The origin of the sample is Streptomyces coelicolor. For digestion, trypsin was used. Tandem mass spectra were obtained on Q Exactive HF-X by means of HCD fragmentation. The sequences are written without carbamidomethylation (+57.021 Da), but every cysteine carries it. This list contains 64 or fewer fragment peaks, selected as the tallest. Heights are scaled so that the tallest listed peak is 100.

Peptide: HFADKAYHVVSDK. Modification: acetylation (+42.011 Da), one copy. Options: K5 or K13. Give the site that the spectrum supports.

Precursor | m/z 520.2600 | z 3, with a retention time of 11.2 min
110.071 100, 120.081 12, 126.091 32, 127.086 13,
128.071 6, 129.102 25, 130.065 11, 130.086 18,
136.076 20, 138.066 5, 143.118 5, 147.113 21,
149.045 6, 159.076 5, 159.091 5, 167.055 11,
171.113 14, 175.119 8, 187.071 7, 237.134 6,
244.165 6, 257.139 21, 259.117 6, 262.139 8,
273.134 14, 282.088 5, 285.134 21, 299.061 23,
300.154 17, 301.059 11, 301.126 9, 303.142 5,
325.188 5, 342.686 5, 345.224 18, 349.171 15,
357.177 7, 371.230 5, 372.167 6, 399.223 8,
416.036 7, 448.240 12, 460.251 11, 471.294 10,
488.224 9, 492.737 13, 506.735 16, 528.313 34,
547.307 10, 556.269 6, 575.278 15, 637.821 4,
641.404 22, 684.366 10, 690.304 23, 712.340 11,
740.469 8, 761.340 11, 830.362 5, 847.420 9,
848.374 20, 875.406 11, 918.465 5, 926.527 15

The site of modification is K5; the peptide is HFADK(ac)AYHVVSDK. Looking at y1 at 147.113, y3 at 349.171 and b8++ at 506.735, the match is with K5, not with K13.

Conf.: 99%
Ion assignments: {"y1": 147.113, "y2": 262.139, "y3": 349.171, "y4": 448.240, "y5": 547.307, "y6": 684.366, "y6++": 342.686, "y8": 918.465, "y11++": 637.821, "b2": 285.134, "b6": 712.340, "b7": 875.406, "b8++": 506.735, "b9++": 556.269, "y1-H2O": 129.102, "y1-NH3": 130.086, "a2": 257.139, "internal-ADK(ac)": 357.177, "internal-AYH": 372.167, "imm. H": 110.071, "imm. F": 120.081, "imm. K(ac)-NH3": 126.091, "imm. Y": 136.076, "imm. K(ac)": 143.118}